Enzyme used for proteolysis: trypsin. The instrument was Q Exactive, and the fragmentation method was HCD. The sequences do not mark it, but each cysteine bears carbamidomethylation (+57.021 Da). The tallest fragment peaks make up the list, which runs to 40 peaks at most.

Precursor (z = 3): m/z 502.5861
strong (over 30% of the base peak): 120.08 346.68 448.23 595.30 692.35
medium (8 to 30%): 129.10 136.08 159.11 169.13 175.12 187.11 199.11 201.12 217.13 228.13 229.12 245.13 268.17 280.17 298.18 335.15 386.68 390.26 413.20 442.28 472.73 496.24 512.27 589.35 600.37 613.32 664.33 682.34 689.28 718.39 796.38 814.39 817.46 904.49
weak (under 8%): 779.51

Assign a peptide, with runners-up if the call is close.
VPTVDTSNPFICR
Conf.: 98%
Could also be: -

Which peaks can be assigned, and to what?
175.12 y1
335.15 y2
448.23 y3
595.30 y4
692.35 y5
346.68 y5^2
298.18 b3
512.27 b5
613.32 b6
814.39 b8
280.17 b3-H2O
682.34 b7-H2O
796.38 b8-H2O
169.13 a2
199.11 int(PT)
201.12 int(TV)
217.13 int(PF-CO)
245.13 int(PF)
413.20 int(PTVD)
120.08 Imm-F

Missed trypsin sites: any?
No.

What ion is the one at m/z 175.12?
That peak, m/z 175.12, is y1: the last residue (R), charge 1+.

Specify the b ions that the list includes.
b3, b5, b6 and b8.

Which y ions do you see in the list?
y1, y2, y3, y4 and y5.